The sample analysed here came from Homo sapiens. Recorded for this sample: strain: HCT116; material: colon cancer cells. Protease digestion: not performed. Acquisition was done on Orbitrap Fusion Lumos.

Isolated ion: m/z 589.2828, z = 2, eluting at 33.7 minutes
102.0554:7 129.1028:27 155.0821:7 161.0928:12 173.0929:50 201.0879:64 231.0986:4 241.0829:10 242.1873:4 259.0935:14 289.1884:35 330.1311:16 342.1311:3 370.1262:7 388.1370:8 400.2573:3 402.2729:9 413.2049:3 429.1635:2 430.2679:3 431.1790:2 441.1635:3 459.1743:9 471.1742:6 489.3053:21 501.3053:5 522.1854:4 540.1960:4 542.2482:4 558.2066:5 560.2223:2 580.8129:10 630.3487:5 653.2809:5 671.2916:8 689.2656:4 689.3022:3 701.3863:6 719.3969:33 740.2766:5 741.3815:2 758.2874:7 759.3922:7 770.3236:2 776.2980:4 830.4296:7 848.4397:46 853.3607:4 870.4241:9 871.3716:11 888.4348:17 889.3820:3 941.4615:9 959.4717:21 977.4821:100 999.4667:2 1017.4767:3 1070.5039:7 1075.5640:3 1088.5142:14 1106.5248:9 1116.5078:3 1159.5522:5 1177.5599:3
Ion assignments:
y2 +AA 161.0928
y3 +K 289.1884
y4 +I 402.2729
y5 +S 489.3053
y7 +ET 719.3969
y8 +E 848.4397
y9 +E 977.4821
y10 +E 1106.5248
b2 +AE 201.0879
b3 +E 330.1311
b4 +E 459.1743
b6 +ET 689.2656
b7 +S 776.2980
b8 +I 889.3820
b9 +K 1017.4767
b10 +A 1088.5142
y7-18 701.3863
y8-18 830.4296
y9-18 959.4717
b4-18 441.1635
b7-18 758.2874
b8-18 871.3716
b9-18 999.4667
b10-18 1070.5039
a2 173.0929
a4 431.1790
prec 1177.5599
ET internal 231.0986
EE-18 internal 241.0829
IK internal 242.1873
EE internal 259.0935
EEE-18 internal 370.1262
EEE internal 388.1370
SIKA internal 400.2573
TSIK internal 430.2679
Imm-E 102.0554
Likeliest peptide: AEEEETSIKAA (near certain, 99%)
PTMs: none; Formula: C48H80N12O22; Monoisotopic mass: 1176.5510 Da; Precursor error: +0.0 ppm; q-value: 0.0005; Protein match: WD repeat-containing protein 46 (WDR46, O15213); Protein positions: 137-147; Order not fixed by the main ion series: E5-T6